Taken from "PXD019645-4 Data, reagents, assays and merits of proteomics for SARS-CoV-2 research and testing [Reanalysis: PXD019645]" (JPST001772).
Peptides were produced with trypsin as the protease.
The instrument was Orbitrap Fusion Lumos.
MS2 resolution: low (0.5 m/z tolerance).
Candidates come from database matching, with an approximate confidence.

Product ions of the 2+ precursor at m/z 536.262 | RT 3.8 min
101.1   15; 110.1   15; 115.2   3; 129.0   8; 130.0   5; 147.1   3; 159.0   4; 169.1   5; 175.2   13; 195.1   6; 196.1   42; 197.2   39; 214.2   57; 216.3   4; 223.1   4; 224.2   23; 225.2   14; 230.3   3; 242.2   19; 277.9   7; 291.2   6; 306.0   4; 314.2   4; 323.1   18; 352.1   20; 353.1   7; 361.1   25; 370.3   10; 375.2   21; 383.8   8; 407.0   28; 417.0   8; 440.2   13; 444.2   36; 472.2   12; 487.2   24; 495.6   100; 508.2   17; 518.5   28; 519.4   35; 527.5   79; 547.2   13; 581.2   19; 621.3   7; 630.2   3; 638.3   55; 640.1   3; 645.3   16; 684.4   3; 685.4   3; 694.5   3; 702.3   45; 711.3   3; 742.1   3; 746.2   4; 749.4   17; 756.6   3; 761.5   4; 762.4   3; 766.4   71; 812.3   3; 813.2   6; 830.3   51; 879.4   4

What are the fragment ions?
101.1 [a1+] | 110.1 [Imm-H] | 159.0 [Imm-W] | 175.2 [y1+] | 214.2 [a2+] | 224.2 [b2-H2O+] | 242.2 [b2+] | 323.1 [y4++] | 352.1 [b3-H2O+] | 361.1 [y2+] | 370.3 [b3+] | 472.2 [y7++] | 508.2 [y3+] | 527.5 [p-H2O++] | 547.2 [b5-NH3+] | 645.3 [y4+] | 685.4 [y5-NH3+] | 702.3 [y5+] | 711.3 [b6+] | 812.3 [y6-H2O+] | 830.3 [y6+] | 879.4 [b7-H2O+]

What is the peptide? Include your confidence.
QLQGHM(+15.99)WR
Conf.: 99%

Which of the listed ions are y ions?
y1, y2, y3, y4, y5, y6 and y7.

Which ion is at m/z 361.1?
m/z 361.1 is y2+: the last 2 residues (WR), charge 1+.